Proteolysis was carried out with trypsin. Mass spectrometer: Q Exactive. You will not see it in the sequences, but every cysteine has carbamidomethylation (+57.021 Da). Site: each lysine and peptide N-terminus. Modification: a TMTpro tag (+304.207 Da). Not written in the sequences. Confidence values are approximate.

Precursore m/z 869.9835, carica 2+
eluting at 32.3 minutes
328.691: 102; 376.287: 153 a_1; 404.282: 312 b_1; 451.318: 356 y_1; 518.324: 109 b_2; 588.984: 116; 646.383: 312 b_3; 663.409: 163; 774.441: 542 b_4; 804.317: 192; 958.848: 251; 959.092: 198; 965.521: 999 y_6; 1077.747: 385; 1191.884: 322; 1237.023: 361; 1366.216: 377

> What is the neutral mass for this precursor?
M = (m/z − 1.00728) × 2 = 1737.952 Da.

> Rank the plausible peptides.
#1 VNQQPNTSDK (prob. 99%)

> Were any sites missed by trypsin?
Zero missed sites.

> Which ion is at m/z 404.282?
The ion observed at m/z 404.282 is b_1. It represents the first residue (V), charge 1+.